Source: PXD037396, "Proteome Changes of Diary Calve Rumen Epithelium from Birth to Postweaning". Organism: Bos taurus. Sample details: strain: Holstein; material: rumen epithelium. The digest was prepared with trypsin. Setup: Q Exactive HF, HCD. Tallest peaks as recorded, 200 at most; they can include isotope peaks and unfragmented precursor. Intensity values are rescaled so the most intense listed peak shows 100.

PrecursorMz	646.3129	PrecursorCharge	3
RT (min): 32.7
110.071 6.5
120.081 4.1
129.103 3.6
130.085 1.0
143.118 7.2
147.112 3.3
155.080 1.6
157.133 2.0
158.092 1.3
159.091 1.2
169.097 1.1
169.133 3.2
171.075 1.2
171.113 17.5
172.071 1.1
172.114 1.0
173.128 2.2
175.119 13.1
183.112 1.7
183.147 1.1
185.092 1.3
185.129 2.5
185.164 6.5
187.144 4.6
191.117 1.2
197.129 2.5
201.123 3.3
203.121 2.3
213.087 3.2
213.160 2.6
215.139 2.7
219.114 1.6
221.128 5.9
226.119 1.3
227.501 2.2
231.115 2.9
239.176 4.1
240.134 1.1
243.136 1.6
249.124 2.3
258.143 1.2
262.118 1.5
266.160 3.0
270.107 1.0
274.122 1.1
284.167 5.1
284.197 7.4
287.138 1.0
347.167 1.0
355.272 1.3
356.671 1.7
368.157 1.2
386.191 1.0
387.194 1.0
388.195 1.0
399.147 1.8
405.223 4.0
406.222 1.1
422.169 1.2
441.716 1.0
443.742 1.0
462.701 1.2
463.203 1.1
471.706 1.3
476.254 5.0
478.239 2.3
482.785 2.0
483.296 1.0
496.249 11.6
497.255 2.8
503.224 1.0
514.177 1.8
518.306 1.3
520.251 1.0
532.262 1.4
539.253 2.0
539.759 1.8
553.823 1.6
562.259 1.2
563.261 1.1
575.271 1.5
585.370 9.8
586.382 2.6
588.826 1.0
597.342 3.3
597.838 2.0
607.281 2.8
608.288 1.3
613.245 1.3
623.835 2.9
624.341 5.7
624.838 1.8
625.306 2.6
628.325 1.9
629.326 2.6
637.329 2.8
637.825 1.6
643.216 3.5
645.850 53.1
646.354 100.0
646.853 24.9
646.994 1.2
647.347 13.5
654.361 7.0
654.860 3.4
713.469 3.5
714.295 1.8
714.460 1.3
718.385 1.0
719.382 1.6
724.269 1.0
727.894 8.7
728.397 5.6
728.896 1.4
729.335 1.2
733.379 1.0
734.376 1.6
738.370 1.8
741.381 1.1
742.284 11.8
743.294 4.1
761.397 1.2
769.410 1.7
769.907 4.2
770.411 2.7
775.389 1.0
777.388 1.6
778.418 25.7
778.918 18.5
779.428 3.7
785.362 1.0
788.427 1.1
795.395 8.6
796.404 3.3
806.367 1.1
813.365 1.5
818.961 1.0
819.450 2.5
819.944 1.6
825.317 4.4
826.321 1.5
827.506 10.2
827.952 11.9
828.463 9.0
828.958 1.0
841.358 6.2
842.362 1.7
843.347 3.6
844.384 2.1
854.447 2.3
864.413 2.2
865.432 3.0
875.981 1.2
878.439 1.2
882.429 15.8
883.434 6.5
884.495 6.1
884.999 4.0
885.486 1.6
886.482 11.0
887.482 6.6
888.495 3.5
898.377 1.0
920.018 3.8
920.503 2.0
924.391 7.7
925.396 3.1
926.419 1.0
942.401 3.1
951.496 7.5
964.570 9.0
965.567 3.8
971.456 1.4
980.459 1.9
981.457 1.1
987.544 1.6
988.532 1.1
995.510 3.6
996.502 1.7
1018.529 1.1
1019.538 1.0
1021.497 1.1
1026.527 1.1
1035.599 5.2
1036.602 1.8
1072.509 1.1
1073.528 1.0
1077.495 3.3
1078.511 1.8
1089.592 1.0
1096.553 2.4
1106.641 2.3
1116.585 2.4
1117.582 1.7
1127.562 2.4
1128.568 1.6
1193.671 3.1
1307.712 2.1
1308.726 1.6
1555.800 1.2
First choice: VPGDEDEVTISGLEPDHK 99%
PTMs: none; Molecular formula: C82H129N21O33; Precursor mass error: +5.5 ppm; Share of listed intensity explained: 18%; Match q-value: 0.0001; Neutral mass: 1935.917 Da
Annotation: 110.07 immonium H, 129.10 y1-H2O, 130.09 y1-NH3, 147.11 y1, 169.13 a2, 197.13 b2, 240.13 ISG-H2O internal, 258.14 ISG internal, 266.16 y2-H2O, 270.11 PGD internal, 284.17 y2, 399.15 PGDE internal, 441.72 y8²⁺, 478.24 y4-H2O, 496.25 y4, 497.26 y4+i, 514.18 PGDED internal, 607.28 y5-H2O, 608.29 y5-H2O+i, 613.25 b6, 643.22 PGDEDE internal, 714.30 a7, 724.27 b7-H2O, 738.37 y6, 742.28 b7, 743.29 b7+i, 777.39 y7-H2O, 795.40 y7, 796.40 y7+i, 841.36 b8, 842.36 b8+i, 864.41 y8-H2O, 882.43 y8, 883.43 y8+i, 924.39 b9-H2O, 925.40 b9-H2O+i, 942.40 b9, 995.51 y9, 1096.55 y10
Likely also present: VALVTFNSAAHNKPSLIR, 3+, precursor 646.70. Ions: 171.11 b2, 175.12 y1, 284.20 b3, 585.37 y5, 827.51 y7, 964.57 y8, 1035.60 y9, 1106.64 y10, 1193.67 y11, 1307.71 y12